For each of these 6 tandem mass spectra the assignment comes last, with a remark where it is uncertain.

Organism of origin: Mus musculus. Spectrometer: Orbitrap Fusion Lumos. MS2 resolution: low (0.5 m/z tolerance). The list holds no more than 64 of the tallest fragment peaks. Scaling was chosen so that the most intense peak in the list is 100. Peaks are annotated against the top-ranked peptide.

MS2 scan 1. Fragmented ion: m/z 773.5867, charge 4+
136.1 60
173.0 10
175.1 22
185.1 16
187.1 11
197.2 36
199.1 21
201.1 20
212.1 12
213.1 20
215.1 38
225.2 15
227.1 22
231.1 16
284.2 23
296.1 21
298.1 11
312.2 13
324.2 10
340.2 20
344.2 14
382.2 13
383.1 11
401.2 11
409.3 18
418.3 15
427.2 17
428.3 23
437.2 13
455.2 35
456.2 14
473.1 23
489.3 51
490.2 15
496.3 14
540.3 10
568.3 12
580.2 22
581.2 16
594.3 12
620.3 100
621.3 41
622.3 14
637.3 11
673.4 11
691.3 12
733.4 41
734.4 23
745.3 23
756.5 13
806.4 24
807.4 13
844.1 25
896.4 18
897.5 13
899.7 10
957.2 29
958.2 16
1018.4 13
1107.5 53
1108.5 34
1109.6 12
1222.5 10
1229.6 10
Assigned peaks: 175.1 y1 +R; 418.3 y3 +NE; 489.3 y4 +A; 620.3 y5 +M; 733.4 y6 +L; 896.4 y7 +Y; 1107.5 y9 +PN; 1222.5 y10 +D; 844.1 y14^2+; 957.2 y16^2+ +PE; 473.1 b4; 673.4 b6 +IS; 225.2 b2-H2O; 340.2 b3-H2O; 455.2 b4-H2O; 568.3 b5-H2O; 215.1 a2; 136.1 imm Y; 456.2 b4-H2O M+1; 490.2 y4 M+1; 621.3 y5 M+1; 734.4 y6 M+1; 897.5 y7 M+1; 1108.5 y9 M+1
Interpretation: ELDDISLT(ph)PDPEPTHEDPNYLMANER
Match confidence: 90%
Next best: ELDDIS(ph)LTPDPEPTHEDPNYLMANER (prob. 5%)
Same sequence; the site is what is uncertain.
Monoisotopic mass: 3090.3165 Da
Order taken from the database: E1-D4, I5-S6, L7-D10, P11-E12, P13-E16, P18-N19, N24-E25

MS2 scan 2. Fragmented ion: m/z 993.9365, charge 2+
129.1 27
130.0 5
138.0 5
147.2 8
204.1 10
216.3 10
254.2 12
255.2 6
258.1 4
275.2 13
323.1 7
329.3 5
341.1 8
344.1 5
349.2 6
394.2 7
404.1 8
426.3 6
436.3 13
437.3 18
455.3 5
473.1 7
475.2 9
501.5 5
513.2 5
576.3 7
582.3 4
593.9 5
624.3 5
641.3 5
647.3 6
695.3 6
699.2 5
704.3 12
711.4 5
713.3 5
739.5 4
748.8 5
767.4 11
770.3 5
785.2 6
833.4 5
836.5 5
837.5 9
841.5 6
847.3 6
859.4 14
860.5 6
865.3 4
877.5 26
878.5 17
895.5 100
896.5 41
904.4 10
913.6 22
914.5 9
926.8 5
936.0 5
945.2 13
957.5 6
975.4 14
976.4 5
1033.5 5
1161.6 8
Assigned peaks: 147.2 y1 +K; 275.2 y3 +GA; 404.1 y4 +E; 475.2 y5 +A; 576.3 y6 +T; 647.3 y7 +A; 704.3 y8 +G; 833.4 y9 +E; 904.4 y10 +A; 1033.5 y11 +E; 1161.6 y13 +GA; 216.3 b2 +SK; 344.1 b3 +K; 473.1 b4 +E; 129.1 y1-H2O; 258.1 y3-NH3; 837.5 y18-H3PO4^2+; 877.5 y18-H2O^2+; 455.3 b4-H2O; 785.2 b8-H3PO4; 865.3 b8-H2O; 836.5 b18-H3PO4^2+; 945.2 p-H3PO4^2+
Interpretation: SKKES(ph)GEGAEAEGATAEGAK
Match confidence: 98%
Monoisotopic mass: 1985.8579 Da
Order taken from the database: S1-K2, S5-E7, G8-A9, G18-A19

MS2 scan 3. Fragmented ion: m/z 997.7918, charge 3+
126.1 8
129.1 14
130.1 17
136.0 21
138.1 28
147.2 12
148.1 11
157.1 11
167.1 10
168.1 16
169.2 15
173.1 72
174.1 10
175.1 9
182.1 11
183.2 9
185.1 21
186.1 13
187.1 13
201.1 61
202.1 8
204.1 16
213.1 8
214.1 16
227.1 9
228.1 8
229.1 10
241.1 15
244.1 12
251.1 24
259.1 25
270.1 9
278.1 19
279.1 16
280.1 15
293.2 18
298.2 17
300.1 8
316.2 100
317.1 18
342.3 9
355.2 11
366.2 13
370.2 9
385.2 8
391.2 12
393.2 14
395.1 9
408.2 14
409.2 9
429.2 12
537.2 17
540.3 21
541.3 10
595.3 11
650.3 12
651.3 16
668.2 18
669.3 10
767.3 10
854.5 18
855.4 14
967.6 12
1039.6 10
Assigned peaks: nothing assigned
Interpretation: unknown

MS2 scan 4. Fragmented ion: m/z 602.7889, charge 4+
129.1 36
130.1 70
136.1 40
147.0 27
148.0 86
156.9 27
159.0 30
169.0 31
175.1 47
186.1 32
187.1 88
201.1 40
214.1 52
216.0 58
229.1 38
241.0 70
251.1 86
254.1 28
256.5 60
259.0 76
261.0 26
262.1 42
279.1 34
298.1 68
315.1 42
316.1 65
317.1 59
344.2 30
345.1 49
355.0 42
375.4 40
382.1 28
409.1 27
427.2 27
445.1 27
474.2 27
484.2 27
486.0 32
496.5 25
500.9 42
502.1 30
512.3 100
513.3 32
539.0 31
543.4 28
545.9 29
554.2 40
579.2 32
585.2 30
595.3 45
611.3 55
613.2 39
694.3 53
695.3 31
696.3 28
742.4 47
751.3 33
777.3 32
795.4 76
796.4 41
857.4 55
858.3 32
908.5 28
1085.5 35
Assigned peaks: 175.1 y1 +R; 262.1 y2 +S; 512.3 y4 +HL; 611.3 y5 +V; 742.4 y6 +M; 857.4 y7 +D; 1085.5 y9 +DL; 543.4 y9^2+; 751.3 y12^2+ +T(ph)YA; 694.3 b6; 795.4 b7 +T; 908.5 b8 +L; 777.3 b7-H2O; 496.5 b9-H3PO4^2+; 579.2 b5 or y10^2+; 136.1 imm Y; 513.3 y4 M+1; 695.3 b6 M+1; 796.4 b7 M+1; 858.3 y7 M+1
Interpretation: VPRPEDTLT(ph)YADLDMVHLSR
Match confidence: 80%
Next best: VPRPEDTLTY(ph)ADLDMVHLSR (prob. 15%)
Same sequence; the site is what is uncertain.

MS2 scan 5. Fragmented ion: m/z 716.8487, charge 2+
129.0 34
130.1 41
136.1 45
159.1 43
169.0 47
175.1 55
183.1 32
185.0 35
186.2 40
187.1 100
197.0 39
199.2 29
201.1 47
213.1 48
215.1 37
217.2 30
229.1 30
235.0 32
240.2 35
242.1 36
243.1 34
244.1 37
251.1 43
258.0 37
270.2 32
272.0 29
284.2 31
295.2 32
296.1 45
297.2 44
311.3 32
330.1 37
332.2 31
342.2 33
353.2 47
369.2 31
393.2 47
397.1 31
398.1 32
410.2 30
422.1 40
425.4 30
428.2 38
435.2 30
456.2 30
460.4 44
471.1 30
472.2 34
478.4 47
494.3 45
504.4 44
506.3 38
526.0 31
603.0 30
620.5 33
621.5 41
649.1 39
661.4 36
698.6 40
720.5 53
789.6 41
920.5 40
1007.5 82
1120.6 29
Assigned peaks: 175.1 y1 +R; 621.5 y5; 720.5 y6 +V; 215.1 b2 +LT; 789.6 y7-H3PO4; 435.2 y7-H2O^2+; 920.5 y8-H3PO4; 1007.5 y9-H3PO4; 1120.6 y10-H3PO4
Interpretation: LTLSMS(ph)VAVEFR
Match confidence: 85%
Next best: LTLS(ph)MSVAVEFR (prob. 10%)
Same sequence; the site is what is uncertain.
Monoisotopic mass: 1431.6833 Da
Order taken from the database: L1-T2, L3-S6, A8-F11

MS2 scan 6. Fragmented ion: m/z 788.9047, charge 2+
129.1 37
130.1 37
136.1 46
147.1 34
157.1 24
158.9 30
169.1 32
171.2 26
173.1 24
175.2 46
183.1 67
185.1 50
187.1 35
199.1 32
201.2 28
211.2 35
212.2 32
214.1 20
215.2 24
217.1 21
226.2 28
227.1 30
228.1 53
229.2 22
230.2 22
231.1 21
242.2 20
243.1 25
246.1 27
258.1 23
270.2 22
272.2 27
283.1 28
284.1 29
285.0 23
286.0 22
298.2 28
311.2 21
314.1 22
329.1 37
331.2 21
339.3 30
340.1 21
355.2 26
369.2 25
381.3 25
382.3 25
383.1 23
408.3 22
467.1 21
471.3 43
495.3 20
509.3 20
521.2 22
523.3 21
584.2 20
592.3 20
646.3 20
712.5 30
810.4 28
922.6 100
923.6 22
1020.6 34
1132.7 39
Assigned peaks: 147.1 y1 +K; 331.2 y3 +PS; 810.4 y8; 1020.6 y10 +PL; 246.1 b3 +SGT; 129.1 y1-H2O; 217.1 y2-NH3; 314.1 y3-NH3; 471.3 y5-H3PO4; 584.2 y6-H3PO4; 712.5 y8-H3PO4; 922.6 y10-H3PO4; 1132.7 y12-H3PO4; 228.1 b3-H2O; 329.1 b4-H2O
Interpretation: SGTTPLPLGAIAS(ph)PSK
Match confidence: 99%
Monoisotopic mass: 1575.7909 Da
Order taken from the database: S1-T3, T4-L6, P7-L8, G9-S13, P14-S15